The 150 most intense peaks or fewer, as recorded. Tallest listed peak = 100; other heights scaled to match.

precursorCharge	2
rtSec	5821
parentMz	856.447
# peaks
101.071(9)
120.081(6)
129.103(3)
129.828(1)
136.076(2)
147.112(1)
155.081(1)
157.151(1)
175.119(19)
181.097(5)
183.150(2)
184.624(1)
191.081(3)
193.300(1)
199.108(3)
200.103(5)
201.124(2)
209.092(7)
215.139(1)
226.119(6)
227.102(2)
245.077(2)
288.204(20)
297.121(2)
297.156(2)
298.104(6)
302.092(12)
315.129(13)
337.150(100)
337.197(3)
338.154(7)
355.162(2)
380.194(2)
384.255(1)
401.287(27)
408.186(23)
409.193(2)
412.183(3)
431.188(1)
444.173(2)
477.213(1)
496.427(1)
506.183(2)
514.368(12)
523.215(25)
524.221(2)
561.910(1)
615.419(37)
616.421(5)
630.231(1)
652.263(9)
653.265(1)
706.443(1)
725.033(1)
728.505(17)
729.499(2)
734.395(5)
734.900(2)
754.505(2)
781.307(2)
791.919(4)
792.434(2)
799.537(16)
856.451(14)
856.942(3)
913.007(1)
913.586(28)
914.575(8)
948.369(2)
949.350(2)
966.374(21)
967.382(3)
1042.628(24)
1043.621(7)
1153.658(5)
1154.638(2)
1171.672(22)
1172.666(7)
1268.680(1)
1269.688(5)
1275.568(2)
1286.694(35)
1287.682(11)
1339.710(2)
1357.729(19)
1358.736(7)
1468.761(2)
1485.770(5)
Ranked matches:
#1 EPQADEENAITLLIR (almost certain)
Modified residues: none; Molecular formula: C73H122N20O27; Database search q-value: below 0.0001; Order not fixed by the main ion series: none
Fragment matches: immonium Q = 101.071; y(1) = 175.119; a(2) = 199.108; int(QA) = 200.103; b(2)-H2O = 209.092; int(IT) = 215.139; int(PQ) = 226.119; b(2) = 227.102; int(DE) = 245.077; y(2) = 288.204; int(PQA) = 297.156; int(QAD) = 315.129; b(3)-H2O = 337.150; b(3)-H2O isotope = 338.154; b(3) = 355.162; y(3)-NH3 = 384.255; y(3) = 401.287; b(4)-H2O = 408.186; b(4)-H2O isotope = 409.193; int(PQAD) = 412.183; int(QADE) = 444.173; y(4) = 514.368; b(5)-H2O = 523.215; b(5)-H2O isotope = 524.221; y(5) = 615.419; y(5) isotope = 616.421; b(6)-H2O = 652.263; b(6)-H2O isotope = 653.265; y(6) = 728.505; y(13)-H2O++ = 734.395; y(13)-H2O++ isotope = 734.900; b(7)-H2O = 781.307; y(14)++ = 791.919; y(7) = 799.537; prec++ = 856.451; y(8) = 913.586; b(9)-H2O = 966.374; b(9)-H2O isotope = 967.382; y(9) = 1042.628; y(10)-H2O = 1153.658; y(10)-NH3 = 1154.638; y(10) = 1171.672; y(10) isotope = 1172.666; y(11)-H2O = 1268.680; y(11)-NH3 = 1269.688; y(11) = 1286.694; y(12)-H2O = 1339.710; y(12) = 1357.729; y(12) isotope = 1358.736; y(13)-NH3 = 1468.761; y(13) = 1485.770

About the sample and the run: The sample analysed here came from Arabidopsis thaliana. Sample conditions: strain: Columbia-0; genotype: wild type. The protease here was trypsin. Spectra were acquired by HCD fragmentation; the instrument was Q Exactive HF.